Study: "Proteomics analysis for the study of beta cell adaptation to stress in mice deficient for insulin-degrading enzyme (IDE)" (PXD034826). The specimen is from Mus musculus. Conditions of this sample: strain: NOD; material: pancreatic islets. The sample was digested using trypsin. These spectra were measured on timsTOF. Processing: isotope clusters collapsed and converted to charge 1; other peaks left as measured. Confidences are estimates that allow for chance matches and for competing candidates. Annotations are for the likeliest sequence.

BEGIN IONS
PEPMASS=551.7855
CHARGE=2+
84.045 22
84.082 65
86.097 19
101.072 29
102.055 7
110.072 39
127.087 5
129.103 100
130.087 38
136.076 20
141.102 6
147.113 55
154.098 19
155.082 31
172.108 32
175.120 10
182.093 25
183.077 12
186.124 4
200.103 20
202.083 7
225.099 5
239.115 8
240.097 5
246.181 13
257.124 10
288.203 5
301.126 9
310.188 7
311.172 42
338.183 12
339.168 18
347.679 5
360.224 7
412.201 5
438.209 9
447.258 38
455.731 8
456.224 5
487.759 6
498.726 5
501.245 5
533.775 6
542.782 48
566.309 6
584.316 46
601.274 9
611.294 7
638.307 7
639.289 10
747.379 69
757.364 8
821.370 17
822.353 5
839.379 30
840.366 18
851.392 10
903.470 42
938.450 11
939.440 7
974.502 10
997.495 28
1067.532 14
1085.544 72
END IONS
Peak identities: 147.113: y1, 246.181: y2, 360.224: y3, 447.258: y4, 584.316: y5, 747.379: y6, 903.470: y8, 974.502: y9, 487.759: y9(2+), 200.103: b2, 257.124: b3, 129.103: y1-18, 130.087: y1-17, 566.309: y5-18, 182.093: b2-18, 183.077: b2-17, 239.115: b3-18, 240.097: b3-17, 338.183: b4-18, 339.168: b4-17, 501.245: b5-18, 638.307: b6-18, 639.289: b6-17, 839.379: b8-18, 840.366: b8-17, 938.450: b9-18, 939.440: b9-17, 101.072: a1, 172.108: a2, 542.782: precursor-18(2+), 202.083: int. SN, 225.099: int. HS, 438.209: int. HSNV, 84.045: Q-17 immonium, 84.082: K-17 immonium, 110.072: H immonium, 136.076: Y immonium
Interpretation: QAGVYHSNVK
Assignment confidence: almost certain
Modified residues: none
Calculated monoisotopic mass: 1101.5567 Da
Share of listed intensity explained: 71%
Backbone bonds with an ion: 9 of 9
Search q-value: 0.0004
Source protein: Cytosolic 5'-nucleotidase 3A (Nt5c3a, Q9D020)
Stretches of unproven order: none